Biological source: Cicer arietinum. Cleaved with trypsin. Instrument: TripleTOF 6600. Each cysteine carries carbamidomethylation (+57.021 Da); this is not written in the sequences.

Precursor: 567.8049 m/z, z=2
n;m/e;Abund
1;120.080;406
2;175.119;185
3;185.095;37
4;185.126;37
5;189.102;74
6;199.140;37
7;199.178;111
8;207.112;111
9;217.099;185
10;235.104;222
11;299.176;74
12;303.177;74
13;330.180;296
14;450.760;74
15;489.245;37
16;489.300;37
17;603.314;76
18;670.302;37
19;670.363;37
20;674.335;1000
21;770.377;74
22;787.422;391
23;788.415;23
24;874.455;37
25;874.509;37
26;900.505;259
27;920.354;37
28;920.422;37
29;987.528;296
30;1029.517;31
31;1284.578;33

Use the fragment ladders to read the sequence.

The neutral mass calculated from the precursor m/z 567.8049 and charge 2+ is 1133.595 Da.

y series, reading in from the C-terminus, initial value water plus a proton (19.018):
y1 175.119: +156.101 = R
y2 303.177: +128.058 = Q
y ion 674.335: +371.158 = an unread stretch
y ion 787.422: +113.087 = L/I
y ion 900.505: +113.083 = L/I
y ion 987.528: +87.023 = S
Intact peptide (MH+) less the final y ion: 147.07 = F

That gives FSLL[371.158]QR; these steps do not settle the rest. Leu and Ile weigh the same, so both are written L.

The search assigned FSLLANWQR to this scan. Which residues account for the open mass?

ANW weighs 371.159, for the gap of 371.158.
Peptide mass: 1133.598 Da (calculated).

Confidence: 99%
Assignments:
175.119  y1
303.177  y2
674.335  y5
787.422  y6
900.505  y7
450.760  y7^2+
987.528  y8
235.104  b2
217.099  b2-H2O
330.180  b3-H2O
207.112  a2
120.080  Imm-F